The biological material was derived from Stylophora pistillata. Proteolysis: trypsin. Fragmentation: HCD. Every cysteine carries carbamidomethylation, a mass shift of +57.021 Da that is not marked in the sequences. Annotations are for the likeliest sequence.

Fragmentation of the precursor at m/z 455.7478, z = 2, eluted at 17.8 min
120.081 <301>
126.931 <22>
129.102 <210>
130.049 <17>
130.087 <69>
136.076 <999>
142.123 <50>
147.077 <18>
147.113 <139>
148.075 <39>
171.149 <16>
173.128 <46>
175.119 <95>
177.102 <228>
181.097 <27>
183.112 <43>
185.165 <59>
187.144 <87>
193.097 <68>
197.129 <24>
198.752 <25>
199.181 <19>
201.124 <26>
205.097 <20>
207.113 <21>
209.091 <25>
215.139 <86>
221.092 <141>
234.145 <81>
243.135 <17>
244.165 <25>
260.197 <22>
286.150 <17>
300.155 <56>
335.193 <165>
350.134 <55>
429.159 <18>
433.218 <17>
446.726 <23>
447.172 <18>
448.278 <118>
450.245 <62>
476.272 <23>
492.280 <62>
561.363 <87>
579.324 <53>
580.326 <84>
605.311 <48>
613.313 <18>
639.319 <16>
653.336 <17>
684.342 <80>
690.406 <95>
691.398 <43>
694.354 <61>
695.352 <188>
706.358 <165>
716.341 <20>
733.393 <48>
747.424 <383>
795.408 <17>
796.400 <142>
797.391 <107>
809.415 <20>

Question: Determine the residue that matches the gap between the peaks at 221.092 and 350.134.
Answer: The difference is 129.042, which corresponds to glutamate (E), residue mass 129.043.

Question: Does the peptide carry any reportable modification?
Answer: No, there is none to report.

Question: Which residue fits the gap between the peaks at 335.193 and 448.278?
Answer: The spacing of 113.085 matches leucine or isoleucine (L/I), whose residue mass is 113.084.

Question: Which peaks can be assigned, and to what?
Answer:
147.113 → y1 +K
234.145 → y2 +S
335.193 → y3 +T
448.278 → y4 +I
561.363 → y5 +I
690.406 → y6 +E
747.424 → y7 +G
221.092 → b2 +YG
350.134 → b3 +E
129.102 → y1-H2O
130.087 → y1-NH3
193.097 → a2
187.144 → IT-CO internal
197.129 → IT-H2O internal
215.139 → IT internal
243.135 → EI internal
300.155 → GEI internal
136.076 → immonium Y

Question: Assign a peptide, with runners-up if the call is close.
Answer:
- YGEIITSK [99%]

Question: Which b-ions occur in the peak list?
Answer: b2 and b3.

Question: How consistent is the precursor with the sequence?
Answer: Error in ppm: +0.3 (calculated m/z 455.7477).

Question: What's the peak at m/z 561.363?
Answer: What appears at m/z 561.363 is y5, namely the last 5 residues (IITSK), charge 1+.

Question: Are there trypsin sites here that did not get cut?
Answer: None were missed.